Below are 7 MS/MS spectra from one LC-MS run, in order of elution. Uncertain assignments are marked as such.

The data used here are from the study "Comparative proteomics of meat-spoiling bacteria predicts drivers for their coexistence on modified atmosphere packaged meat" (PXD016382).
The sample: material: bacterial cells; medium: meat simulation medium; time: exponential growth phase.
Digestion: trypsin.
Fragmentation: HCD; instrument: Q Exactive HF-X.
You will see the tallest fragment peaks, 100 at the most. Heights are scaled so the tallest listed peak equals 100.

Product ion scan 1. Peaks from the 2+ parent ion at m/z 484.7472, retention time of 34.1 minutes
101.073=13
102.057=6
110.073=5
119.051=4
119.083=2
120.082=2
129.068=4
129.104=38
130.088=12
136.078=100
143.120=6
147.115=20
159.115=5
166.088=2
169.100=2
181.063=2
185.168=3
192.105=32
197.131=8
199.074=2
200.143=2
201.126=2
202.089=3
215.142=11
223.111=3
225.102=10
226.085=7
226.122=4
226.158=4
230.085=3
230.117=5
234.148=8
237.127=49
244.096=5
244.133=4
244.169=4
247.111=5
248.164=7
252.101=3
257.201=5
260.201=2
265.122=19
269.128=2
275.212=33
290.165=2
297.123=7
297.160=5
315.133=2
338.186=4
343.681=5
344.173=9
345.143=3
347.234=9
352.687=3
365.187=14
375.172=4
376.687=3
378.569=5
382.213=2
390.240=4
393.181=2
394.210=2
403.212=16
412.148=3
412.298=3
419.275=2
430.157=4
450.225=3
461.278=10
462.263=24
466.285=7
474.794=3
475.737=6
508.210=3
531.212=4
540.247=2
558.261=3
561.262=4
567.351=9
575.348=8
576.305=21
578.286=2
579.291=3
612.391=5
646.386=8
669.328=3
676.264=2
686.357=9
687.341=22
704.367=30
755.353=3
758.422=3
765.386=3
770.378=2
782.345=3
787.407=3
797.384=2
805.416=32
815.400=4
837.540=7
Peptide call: YTQDADKK - 99%
Interpreted peaks: {"147.12": "y1", "275.21": "y2", "390.24": "y3", "461.28": "y4", "576.31": "y5", "704.37": "y6", "352.69": "y6^2", "805.42": "y7", "403.21": "y7^2", "265.12": "b2", "393.18": "b3", "508.21": "b4", "129.10": "y1-H2O", "130.09": "y1-NH3", "257.20": "y2-H2O", "686.36": "y6-H2O", "687.34": "y6-NH3", "343.68": "y6-H2O^2", "344.17": "y6-NH3^2", "787.41": "y7-H2O", "394.21": "y7-H2O^2", "247.11": "b2-H2O", "375.17": "b3-H2O", "676.26": "b6-H2O", "237.13": "a2", "365.19": "a3", "475.74": "precursor-H2O^2", "230.12": "int. TQ", "244.10": "int. QD", "244.13": "int. DK", "315.13": "int. QDA", "345.14": "int. TQD", "101.07": "imm(Q)", "136.08": "imm(Y)"}

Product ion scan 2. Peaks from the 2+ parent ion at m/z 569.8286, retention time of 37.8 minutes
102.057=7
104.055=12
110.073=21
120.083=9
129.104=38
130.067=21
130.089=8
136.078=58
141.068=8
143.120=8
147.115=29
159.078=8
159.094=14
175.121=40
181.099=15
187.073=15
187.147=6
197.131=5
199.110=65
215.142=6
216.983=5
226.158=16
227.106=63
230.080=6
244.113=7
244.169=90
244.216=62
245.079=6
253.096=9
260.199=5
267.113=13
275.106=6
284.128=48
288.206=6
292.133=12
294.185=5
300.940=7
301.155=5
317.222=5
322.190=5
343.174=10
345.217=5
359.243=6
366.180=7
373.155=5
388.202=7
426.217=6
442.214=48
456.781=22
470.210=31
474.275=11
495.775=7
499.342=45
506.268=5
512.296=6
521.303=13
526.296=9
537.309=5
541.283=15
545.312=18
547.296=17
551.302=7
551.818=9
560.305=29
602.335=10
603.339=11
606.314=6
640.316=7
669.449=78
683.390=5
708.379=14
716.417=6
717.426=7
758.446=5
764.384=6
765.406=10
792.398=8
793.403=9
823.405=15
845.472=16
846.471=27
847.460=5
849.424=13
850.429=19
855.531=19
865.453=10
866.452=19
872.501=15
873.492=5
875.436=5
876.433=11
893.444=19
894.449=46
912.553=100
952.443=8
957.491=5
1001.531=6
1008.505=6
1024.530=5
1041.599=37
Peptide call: PEGWVAPVKR - 99%
Interpreted peaks: {"175.12": "y1", "499.34": "y4", "669.45": "y6", "855.53": "y7", "912.55": "y8", "456.78": "y8^2", "1041.60": "y9", "521.30": "y9^2", "227.11": "b2", "284.13": "b3", "470.21": "b4", "640.32": "b6", "512.30": "y9-H2O^2", "199.11": "a2", "442.21": "a4", "373.16": "int. EGW", "102.06": "imm(E)", "159.09": "imm(W)"}

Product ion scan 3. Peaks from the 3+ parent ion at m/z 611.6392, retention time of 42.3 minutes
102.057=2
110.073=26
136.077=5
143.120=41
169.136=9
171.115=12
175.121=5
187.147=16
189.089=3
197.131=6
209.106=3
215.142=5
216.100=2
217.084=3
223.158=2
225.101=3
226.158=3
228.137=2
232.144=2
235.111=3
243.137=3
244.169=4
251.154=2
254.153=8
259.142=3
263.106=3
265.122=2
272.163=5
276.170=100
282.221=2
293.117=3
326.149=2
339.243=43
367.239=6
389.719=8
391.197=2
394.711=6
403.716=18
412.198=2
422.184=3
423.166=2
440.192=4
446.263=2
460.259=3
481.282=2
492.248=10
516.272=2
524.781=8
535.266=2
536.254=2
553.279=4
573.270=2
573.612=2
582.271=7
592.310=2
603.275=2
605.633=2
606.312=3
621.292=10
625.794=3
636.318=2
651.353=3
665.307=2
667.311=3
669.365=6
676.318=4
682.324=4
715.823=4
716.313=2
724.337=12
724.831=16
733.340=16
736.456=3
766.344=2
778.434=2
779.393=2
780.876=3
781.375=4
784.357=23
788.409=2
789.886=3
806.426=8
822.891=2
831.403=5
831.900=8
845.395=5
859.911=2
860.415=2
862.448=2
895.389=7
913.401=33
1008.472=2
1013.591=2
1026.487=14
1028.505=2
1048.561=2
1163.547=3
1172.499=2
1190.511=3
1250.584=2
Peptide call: GITIN[Ammonia-loss]TSHIEYETDTR - 75%
Interpreted peaks: {"175.12": "y1", "276.17": "y2", "391.20": "y3", "492.25": "y4", "621.29": "y5", "784.36": "y6", "913.40": "y7", "1026.49": "y8", "1163.55": "y9", "1250.58": "y10", "625.79": "y10^2", "676.32": "y11^2", "724.83": "y12^2", "781.38": "y13^2", "831.90": "y14^2", "171.12": "b2", "272.16": "b3", "259.14": "y2-NH3", "603.28": "y5-H2O", "766.34": "y6-H2O", "895.39": "y7-H2O", "1008.47": "y8-H2O", "573.27": "y9-H2O^2", "667.31": "y11-H2O^2", "715.82": "y12-H2O^2", "716.31": "y12-NH3^2", "822.89": "y14-H2O^2", "254.15": "b3-H2O", "367.24": "b4-H2O", "516.27": "b10-H2O^2", "143.12": "a2", "244.17": "a3", "605.63": "precursor-H2O^3", "187.15": "int. IT-CO", "189.09": "int. TS", "197.13": "int. IT-H2O", "215.14": "int. IT", "217.08": "int. TD", "223.16": "int. HI-CO", "225.10": "int. SH", "243.14": "int. IE", "251.15": "int. HI", "265.12": "int. EY-CO", "293.12": "int. EY", "326.15": "int. TSH", "423.17": "int. N[Ammonia-loss]TSH", "102.06": "imm(E)", "110.07": "imm(H)", "136.08": "imm(Y)"}

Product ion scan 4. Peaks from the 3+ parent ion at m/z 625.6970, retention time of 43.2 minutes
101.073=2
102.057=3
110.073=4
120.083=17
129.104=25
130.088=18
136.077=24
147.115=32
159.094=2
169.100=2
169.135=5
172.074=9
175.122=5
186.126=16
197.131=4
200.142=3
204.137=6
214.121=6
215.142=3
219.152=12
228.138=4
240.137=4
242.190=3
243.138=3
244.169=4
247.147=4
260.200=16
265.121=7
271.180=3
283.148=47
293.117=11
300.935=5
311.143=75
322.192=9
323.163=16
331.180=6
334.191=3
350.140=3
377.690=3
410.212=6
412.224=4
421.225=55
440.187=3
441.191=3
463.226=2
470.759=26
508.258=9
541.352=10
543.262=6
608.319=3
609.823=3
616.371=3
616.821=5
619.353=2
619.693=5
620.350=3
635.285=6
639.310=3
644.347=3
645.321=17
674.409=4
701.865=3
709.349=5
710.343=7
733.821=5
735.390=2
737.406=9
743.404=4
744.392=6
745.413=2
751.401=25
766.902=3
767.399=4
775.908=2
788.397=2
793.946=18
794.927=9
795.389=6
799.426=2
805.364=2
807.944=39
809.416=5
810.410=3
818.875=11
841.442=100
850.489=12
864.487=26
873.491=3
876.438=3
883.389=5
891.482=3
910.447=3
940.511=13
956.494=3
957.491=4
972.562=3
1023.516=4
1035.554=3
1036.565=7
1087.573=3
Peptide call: REGYELQVSRPSVILK via the M+1 peak - 85%
Interpreted peaks: {"147.12": "y1", "260.20": "y2", "635.29": "b5", "876.44": "b7", "609.82": "b10^2", "701.87": "b12^2", "751.40": "b13^2", "807.94": "b14^2", "864.49": "b15^2", "129.10": "y1-H2O", "130.09": "y1-NH3", "242.19": "y2-H2O", "850.49": "y15-H2O^2", "957.49": "b8-H2O", "799.43": "b14-NH3^2", "619.35": "precursor-H2O^3", "619.69": "precursor-NH3^3", "350.14": "int. EGY", "463.23": "int. GYEL", "101.07": "imm(Q)", "102.06": "imm(E)", "136.08": "imm(Y)"}

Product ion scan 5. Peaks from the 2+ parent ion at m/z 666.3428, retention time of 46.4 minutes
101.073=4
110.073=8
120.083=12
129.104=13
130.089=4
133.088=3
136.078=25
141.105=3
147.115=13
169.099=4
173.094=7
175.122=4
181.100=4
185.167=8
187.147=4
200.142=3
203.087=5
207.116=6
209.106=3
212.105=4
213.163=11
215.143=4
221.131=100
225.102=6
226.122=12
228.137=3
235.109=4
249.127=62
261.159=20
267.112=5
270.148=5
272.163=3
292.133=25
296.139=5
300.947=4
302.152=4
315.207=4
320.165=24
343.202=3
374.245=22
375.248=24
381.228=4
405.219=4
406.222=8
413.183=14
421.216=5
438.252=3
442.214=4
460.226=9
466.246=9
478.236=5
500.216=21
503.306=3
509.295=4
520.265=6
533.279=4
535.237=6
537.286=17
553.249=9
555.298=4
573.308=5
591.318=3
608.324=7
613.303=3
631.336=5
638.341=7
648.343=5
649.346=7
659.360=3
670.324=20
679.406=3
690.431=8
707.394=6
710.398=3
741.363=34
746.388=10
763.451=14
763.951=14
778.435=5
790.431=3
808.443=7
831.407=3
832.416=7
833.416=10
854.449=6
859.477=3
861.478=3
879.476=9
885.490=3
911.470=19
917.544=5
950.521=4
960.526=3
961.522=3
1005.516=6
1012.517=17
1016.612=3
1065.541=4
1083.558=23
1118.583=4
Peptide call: TFATGIAGISHAAD - 99%
Interpreted peaks: {"413.18": "y4", "500.22": "y5", "613.30": "y6", "670.32": "y7", "741.36": "y8", "854.45": "y9", "911.47": "y10", "1012.52": "y11", "1083.56": "y12", "249.13": "b2", "320.17": "b3", "421.22": "b4", "478.24": "b5", "591.32": "b6", "1065.54": "y12-H2O", "533.28": "y12-H2O^2", "302.15": "b3-H2O", "460.23": "b5-H2O", "573.31": "b6-H2O", "555.30": "b12-H2O^2", "221.13": "a2", "173.09": "int. AT", "209.11": "int. HA", "225.10": "int. SH", "272.16": "int. TGI", "296.14": "int. SHA", "343.20": "int. ATGI", "110.07": "imm(H)", "120.08": "imm(F)"}

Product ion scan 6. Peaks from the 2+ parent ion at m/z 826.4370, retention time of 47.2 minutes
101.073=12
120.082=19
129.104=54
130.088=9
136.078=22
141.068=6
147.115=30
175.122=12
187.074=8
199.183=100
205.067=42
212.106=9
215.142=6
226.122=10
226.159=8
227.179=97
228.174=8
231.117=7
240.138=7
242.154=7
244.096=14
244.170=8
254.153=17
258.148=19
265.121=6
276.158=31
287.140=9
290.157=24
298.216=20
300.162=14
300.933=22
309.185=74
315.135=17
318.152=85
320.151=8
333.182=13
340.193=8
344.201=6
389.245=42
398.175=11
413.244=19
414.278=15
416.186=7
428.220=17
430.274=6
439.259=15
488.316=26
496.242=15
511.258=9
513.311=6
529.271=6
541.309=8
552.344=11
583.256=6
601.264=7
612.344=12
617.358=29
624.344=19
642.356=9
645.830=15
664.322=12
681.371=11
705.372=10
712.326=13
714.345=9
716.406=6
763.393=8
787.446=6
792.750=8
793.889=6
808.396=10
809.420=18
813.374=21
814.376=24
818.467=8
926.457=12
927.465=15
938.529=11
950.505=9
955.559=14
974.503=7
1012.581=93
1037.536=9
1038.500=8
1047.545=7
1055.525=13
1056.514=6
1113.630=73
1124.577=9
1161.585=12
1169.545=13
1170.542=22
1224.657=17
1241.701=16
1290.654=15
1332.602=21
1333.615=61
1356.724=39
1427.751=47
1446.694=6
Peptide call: FTLQNGNLVDTSDVK via the M+1 peak - 80%
Interpreted peaks: {"147.12": "y1", "664.32": "y6", "763.39": "y7", "1047.55": "y10", "1161.59": "y11", "1290.65": "b12", "129.10": "y1-H2O", "130.09": "y1-NH3", "228.17": "y2-H2O", "231.12": "b2-H2O", "344.20": "b3-H2O", "101.07": "imm(Q)", "120.08": "imm(F)"}

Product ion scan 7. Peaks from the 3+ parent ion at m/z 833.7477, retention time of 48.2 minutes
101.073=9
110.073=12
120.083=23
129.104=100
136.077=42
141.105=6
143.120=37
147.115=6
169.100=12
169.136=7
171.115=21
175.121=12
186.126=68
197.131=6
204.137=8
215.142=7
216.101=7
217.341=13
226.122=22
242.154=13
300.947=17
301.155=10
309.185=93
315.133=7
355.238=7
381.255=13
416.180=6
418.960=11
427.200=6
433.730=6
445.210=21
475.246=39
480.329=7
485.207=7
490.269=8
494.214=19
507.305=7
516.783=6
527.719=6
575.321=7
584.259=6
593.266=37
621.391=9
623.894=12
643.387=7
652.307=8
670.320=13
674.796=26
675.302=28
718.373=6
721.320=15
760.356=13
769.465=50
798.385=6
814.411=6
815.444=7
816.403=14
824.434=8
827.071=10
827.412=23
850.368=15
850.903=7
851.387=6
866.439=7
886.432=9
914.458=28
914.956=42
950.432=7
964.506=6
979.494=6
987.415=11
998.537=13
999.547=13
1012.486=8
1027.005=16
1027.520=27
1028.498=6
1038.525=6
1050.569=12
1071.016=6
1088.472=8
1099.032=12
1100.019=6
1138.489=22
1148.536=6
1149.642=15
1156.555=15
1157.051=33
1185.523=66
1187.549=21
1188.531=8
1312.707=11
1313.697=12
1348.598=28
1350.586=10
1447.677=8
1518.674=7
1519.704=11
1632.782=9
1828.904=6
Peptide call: GKN[Deamidated]GSPQPVLAVYPTHEMDWNR via the M+2 peak - 90%
Interpreted peaks: {"175.12": "y1", "475.25": "y3", "721.32": "y5", "850.37": "y6", "987.42": "y7", "494.21": "y7^2", "1088.47": "y8", "1185.52": "y9", "593.27": "y9^2", "1348.60": "y10", "674.80": "y10^2", "1447.68": "y11", "816.40": "y13^2", "914.46": "y15^2", "1027.01": "y17^2", "1099.03": "y19^2", "1156.56": "y20^2", "186.13": "b2", "301.16": "b3", "445.21": "b5", "670.32": "b7", "866.44": "b9", "433.73": "b9^2", "490.27": "b10^2", "1050.57": "b11", "1149.64": "b12", "575.32": "b12^2", "1312.71": "b13", "824.43": "b16^2", "485.21": "y7-H2O^2", "584.26": "y9-H2O^2", "169.10": "b2-NH3", "427.20": "b5-H2O", "652.31": "b7-H2O", "516.78": "b11-H2O^2", "815.44": "b16-H2O^2", "827.07": "precursor-H2O^3", "827.41": "precursor-NH3^3", "381.26": "int. PVLA", "643.39": "int. PVLAVY", "101.07": "imm(Q)", "110.07": "imm(H)", "136.08": "imm(Y)", "675.30": "y10^2+i", "914.96": "y15^2+i", "1157.05": "y20^2+i"}